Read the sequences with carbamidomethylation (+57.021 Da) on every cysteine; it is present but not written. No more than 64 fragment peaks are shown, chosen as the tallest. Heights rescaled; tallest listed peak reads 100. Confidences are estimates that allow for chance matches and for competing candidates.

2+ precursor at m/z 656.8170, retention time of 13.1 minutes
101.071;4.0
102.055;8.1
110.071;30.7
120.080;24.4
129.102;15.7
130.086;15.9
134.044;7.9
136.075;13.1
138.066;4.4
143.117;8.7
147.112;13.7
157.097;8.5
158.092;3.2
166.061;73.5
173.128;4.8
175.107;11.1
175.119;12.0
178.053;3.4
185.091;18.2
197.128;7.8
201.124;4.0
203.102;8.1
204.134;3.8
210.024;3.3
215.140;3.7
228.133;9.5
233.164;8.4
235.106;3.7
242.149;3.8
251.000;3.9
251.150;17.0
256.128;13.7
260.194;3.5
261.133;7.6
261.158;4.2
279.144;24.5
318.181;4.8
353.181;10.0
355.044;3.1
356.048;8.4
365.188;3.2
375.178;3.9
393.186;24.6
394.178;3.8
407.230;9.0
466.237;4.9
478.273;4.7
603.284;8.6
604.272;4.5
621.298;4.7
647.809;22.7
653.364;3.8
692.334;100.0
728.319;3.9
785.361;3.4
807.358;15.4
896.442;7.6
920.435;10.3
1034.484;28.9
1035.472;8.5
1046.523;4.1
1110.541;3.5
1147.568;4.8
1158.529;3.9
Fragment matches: 175.119 -> y1; 466.237 -> y3; 692.334 -> y5; 807.358 -> y6; 920.435 -> y7; 1034.484 -> y8; 1147.568 -> y9; 166.061 -> b1; 279.144 -> b2; 393.186 -> b3; 621.298 -> b5; 158.092 -> y1-NH3; 261.133 -> b2-H2O; 375.178 -> b3-H2O; 603.284 -> b5-H2O; 604.272 -> b5-NH3; 138.066 -> a1; 251.150 -> a2; 365.188 -> a3; 647.809 -> precursor-H2O++; 228.133 -> int LN; 101.071 -> imm(Q); 102.055 -> imm(E); 110.071 -> imm(H); 136.075 -> imm(Y)
Leading candidate: (fo)-HLNIDPEQYR
Confidence: very likely
Molecular formula: C57H85N17O19 | Mass error: -1.0 ppm | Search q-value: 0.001 | Protein's organism: Dictyostelium discoideum | Measured neutral mass: 1311.619 Da | Order not fixed by the main ion series: P6-E7, Q8-Y9

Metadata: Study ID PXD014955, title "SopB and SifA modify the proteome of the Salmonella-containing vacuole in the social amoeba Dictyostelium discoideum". Species in the dataset: Dictyostelium discoideum and Salmonella enterica subsp. enterica serovar Typhimurium str. 14028S. Vacuole-enriched fractions run on NuPAGE 4-12% gel, each lane cut into 10 slices, reduced, alkylated, in-gel trypsin digestion, C18 desalting; nano-LC (EASY-nLC 1000, 15 cm C18, 30 min gradient) on Q Exactive Plus, DDA top-10 HCD. Experimental condition: fraction: gel slice 3. Cleaved with trypsin. Fragmented using HCD.